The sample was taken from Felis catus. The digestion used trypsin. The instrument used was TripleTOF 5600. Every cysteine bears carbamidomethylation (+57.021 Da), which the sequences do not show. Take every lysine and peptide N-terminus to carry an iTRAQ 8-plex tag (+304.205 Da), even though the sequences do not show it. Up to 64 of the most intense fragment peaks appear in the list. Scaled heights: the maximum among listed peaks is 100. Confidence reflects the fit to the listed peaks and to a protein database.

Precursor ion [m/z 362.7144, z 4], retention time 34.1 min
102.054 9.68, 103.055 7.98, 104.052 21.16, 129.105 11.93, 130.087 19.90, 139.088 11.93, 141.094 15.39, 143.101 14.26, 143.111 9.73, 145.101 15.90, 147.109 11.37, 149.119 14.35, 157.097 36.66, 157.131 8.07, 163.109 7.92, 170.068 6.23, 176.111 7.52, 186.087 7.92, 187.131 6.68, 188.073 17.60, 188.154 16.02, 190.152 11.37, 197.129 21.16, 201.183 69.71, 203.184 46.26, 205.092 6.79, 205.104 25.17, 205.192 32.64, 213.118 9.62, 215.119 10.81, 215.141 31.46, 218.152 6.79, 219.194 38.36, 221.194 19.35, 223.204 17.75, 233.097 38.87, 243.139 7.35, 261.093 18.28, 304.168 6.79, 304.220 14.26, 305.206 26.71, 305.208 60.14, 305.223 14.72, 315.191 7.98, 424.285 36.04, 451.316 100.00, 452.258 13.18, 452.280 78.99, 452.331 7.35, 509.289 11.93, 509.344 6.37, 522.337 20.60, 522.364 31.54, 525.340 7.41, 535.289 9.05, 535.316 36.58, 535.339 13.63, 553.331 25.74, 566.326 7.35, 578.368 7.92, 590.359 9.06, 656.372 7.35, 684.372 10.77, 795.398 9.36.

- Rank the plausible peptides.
  FTMELAK
Posterior probability: 0.98
Alternative assignments: n/a

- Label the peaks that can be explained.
  - 451.316: y1
- 452.280: b1
- 535.316: b2-18
- 424.285: a1
- 522.364: y2
- 553.331: b2
- 104.052: imm(M)
- 684.372: b3
- 102.054: imm(E)
- 795.398: b4-18
- 525.340: a2
- 656.372: a3

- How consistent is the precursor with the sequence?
  Computed m/z 362.7164, giving -5.6 ppm error.

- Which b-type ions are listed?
  b1, b2 and b3.

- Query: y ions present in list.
  y1 and y2.